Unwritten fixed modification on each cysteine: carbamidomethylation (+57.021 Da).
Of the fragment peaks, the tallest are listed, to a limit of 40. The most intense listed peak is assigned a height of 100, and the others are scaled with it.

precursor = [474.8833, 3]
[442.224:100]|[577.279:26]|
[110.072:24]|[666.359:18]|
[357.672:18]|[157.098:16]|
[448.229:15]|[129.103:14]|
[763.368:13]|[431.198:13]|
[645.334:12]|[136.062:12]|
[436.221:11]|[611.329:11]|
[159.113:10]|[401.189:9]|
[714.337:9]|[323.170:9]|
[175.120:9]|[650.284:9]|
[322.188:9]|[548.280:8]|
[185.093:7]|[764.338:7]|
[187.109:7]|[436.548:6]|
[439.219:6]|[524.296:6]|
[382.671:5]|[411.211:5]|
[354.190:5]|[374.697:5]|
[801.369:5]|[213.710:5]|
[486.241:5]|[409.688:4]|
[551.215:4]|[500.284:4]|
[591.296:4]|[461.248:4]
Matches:
  RNT(ph)GLSHELCR [99%]
Formula: C53H92N21O21PS; Monoisotopic mass: 1421.6235 Da; Share of listed intensity explained: 52%; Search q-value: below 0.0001; Residues whose order the peaks leave open: R1-T3, G4-L5, E8-C10
Interpreted peaks:
442.224	parent-H3PO4³⁺
577.279	y4
110.072	imm H
357.672	y5²⁺
611.329	b6-H3PO4
401.189	y6²⁺
714.337	y5
175.120	y1
439.219	b8-H3PO4²⁺
524.296	b5-H3PO4
411.211	b4-H3PO4
354.190	b3-H3PO4
374.697	b7-H3PO4²⁺
801.369	y6
486.241	y8²⁺

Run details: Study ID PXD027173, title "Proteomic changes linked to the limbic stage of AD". Material from Homo sapiens was analysed. Sample conditions: material: brain tissue, perirhinal cortex; clinical group: Alzheimer's disease (Braak stage III-IV); extract: Fe(III)-IMAC phosphopeptide enrichment. The digestion used trypsin. Recorded with HCD fragmentation (instrument: Q Exactive HF).